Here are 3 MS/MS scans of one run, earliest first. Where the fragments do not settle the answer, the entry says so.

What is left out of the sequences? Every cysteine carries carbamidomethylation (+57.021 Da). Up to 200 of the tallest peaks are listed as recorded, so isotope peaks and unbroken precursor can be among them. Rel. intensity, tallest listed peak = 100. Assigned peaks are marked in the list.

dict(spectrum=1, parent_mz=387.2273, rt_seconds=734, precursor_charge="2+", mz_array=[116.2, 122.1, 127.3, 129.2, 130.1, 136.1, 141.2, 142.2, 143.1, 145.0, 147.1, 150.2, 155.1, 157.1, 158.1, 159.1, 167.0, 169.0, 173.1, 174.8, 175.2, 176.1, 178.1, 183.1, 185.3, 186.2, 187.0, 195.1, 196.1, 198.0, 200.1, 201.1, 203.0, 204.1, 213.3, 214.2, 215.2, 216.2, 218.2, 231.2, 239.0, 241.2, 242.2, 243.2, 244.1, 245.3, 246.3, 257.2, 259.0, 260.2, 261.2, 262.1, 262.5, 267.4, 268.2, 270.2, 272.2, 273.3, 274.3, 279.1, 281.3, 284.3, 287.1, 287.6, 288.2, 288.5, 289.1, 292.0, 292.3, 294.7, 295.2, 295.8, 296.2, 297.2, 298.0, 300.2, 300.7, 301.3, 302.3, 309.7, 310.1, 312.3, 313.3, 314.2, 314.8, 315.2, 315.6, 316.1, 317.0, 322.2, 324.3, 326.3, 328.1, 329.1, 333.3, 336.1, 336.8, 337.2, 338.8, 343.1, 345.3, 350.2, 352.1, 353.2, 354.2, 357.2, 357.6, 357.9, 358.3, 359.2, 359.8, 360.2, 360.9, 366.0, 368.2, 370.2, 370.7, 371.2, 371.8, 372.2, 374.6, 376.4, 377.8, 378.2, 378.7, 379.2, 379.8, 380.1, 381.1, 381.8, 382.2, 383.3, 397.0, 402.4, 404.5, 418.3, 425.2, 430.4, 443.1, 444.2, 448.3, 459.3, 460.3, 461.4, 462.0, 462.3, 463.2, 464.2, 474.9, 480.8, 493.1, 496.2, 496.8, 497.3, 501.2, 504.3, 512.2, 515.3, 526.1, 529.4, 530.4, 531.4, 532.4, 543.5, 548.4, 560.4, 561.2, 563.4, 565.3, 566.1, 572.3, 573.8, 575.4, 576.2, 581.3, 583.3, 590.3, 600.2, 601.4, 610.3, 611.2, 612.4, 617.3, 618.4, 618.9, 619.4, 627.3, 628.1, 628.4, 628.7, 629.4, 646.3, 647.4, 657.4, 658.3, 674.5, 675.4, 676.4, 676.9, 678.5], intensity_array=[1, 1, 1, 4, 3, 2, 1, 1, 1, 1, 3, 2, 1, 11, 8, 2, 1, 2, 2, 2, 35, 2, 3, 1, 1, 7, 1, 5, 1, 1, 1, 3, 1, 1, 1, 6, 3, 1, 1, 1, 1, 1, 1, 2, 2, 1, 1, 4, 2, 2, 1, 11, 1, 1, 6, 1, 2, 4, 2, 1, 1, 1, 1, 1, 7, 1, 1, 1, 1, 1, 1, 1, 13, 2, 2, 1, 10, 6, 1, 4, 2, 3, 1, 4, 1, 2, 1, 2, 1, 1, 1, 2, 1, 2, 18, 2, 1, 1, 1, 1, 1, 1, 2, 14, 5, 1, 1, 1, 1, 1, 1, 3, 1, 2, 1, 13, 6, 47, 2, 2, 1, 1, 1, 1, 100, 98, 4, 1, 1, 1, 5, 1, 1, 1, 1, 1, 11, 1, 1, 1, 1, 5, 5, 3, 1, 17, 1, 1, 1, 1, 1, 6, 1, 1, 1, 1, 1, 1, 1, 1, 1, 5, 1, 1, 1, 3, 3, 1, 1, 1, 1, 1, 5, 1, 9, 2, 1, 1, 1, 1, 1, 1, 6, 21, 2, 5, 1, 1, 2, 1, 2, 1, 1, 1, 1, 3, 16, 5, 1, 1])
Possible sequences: no confident match

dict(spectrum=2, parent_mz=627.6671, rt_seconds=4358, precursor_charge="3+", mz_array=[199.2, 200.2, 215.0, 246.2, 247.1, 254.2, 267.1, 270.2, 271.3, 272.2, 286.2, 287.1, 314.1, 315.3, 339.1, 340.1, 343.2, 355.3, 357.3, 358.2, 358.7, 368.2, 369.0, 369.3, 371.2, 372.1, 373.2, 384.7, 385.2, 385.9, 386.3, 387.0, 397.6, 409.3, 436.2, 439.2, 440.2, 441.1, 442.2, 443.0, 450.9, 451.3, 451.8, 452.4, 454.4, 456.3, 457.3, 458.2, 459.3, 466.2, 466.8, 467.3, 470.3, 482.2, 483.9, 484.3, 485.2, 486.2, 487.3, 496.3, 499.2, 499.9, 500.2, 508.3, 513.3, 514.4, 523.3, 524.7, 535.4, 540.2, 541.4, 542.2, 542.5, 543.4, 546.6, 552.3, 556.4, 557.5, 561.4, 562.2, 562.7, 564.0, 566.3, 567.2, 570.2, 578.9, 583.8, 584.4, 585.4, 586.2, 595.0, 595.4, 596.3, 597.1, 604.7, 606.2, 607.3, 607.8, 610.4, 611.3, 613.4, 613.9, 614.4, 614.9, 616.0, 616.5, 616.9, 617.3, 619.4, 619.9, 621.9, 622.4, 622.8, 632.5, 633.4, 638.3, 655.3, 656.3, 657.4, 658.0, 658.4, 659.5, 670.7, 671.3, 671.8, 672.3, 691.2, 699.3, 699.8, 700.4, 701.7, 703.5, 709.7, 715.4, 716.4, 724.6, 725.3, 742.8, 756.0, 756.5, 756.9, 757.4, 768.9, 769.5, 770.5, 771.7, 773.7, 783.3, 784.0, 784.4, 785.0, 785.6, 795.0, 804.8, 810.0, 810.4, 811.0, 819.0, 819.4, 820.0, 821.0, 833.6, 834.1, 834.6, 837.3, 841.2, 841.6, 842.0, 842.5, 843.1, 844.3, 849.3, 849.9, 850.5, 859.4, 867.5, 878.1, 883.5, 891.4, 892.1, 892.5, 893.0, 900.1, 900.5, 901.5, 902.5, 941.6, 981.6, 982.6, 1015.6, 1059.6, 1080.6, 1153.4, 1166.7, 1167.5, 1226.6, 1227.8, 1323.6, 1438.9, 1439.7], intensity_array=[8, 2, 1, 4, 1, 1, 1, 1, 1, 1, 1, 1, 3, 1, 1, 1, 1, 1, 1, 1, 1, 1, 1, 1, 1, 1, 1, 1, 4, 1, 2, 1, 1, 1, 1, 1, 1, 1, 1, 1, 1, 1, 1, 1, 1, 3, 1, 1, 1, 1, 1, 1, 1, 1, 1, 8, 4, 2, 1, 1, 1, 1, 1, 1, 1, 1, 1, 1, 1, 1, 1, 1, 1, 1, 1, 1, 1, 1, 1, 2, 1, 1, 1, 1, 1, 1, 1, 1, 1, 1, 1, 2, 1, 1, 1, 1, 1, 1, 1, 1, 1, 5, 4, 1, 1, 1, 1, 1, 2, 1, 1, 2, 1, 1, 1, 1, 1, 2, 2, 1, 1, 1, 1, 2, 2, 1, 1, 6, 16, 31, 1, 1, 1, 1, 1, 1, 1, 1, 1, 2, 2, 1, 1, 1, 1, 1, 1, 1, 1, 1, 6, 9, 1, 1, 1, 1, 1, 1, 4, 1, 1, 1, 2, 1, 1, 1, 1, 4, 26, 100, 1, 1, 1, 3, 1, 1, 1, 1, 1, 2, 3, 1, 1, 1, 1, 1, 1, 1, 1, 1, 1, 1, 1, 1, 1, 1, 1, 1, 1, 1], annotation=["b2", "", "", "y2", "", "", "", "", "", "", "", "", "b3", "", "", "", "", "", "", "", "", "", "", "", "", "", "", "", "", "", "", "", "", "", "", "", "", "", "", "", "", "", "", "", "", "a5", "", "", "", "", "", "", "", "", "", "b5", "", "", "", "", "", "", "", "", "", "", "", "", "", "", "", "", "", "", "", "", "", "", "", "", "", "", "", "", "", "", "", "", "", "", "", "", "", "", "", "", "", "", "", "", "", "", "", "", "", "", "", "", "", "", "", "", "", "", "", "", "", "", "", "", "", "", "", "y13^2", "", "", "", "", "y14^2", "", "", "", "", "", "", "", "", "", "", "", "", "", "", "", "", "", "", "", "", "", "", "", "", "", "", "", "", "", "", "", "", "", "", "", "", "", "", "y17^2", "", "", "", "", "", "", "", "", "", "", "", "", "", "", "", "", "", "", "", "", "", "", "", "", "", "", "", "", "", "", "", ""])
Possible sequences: {"VVDGLGDPIDGKGPVTDVK": "90%"}

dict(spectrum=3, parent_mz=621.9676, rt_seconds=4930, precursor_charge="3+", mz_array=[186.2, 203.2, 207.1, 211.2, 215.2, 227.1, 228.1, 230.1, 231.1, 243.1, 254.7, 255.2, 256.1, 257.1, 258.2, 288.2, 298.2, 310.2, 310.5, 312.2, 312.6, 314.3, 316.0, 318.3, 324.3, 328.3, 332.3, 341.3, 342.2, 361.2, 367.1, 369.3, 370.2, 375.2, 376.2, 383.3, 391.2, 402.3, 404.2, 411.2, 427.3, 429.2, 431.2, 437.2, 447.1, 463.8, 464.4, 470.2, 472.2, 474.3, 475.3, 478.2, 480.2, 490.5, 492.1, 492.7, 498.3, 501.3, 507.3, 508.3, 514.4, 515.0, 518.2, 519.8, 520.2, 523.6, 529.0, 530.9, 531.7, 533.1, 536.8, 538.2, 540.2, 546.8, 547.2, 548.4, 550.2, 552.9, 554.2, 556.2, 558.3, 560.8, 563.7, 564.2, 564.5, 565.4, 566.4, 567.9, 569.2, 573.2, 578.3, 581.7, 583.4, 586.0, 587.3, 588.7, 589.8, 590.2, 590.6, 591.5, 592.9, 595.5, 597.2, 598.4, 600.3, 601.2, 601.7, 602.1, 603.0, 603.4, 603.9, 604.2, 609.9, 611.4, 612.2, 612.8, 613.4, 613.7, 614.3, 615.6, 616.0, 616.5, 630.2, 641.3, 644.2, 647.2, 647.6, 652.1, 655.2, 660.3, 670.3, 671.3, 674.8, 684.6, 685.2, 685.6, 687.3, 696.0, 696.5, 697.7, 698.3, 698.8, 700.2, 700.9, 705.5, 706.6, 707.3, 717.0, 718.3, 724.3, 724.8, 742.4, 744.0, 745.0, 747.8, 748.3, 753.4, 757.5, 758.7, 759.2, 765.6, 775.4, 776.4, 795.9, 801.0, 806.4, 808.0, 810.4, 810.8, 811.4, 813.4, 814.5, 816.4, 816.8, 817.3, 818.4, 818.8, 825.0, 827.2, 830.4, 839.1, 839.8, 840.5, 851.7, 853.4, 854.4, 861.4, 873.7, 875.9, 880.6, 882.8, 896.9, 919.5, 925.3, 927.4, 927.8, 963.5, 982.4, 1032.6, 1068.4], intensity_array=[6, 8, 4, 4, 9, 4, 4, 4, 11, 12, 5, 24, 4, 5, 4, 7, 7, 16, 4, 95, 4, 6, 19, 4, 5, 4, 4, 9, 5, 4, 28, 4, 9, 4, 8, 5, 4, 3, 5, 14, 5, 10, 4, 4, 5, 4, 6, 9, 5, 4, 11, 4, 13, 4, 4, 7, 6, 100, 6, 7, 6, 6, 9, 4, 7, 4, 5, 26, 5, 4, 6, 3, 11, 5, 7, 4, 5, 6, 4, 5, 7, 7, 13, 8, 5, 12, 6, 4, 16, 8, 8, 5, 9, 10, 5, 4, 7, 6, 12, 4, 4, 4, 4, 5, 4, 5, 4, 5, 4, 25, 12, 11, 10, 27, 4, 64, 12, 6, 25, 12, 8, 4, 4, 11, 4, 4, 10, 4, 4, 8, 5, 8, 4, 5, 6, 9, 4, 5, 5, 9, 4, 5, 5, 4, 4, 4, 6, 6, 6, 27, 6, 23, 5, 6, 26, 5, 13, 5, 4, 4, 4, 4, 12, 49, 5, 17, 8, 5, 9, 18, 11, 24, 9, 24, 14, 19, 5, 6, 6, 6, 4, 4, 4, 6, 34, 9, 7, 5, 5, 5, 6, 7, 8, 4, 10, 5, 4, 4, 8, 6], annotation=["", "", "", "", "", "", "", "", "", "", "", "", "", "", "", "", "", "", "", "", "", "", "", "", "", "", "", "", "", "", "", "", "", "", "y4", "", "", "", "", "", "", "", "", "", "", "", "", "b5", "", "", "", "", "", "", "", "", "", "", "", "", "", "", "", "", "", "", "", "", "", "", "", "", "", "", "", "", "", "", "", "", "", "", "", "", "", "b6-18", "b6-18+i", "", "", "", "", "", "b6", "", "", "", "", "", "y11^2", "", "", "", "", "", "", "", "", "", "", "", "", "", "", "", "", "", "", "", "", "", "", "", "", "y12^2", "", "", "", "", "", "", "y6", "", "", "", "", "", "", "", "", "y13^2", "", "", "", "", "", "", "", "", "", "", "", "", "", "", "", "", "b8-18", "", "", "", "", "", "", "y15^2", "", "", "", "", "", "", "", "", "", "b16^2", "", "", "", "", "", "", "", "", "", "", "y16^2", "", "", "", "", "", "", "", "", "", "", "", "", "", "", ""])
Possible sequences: {"ASDPVLTSSAQHFFGSGR": "90%"}

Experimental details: The biological material was derived from Prymnesium parvum. Bottom-up label-free proteomics of the haptophyte alga Prymnesium parvum strain 12B1, aimed at finding tryptic peptides that confirm expression of the putative giant PKZILLA polyketide synthase proteins. One cell pellet was digested and injected three times as technical replicates. Recorded for this sample: strain: 12B1; material: lyophilized cell pellet; extract: tryptic peptides (urea/SDS lysate). The peptides result from digestion with trypsin. Recorded with CID fragmentation (instrument: Orbitrap Fusion). MS2 resolution: low (0.5 m/z tolerance).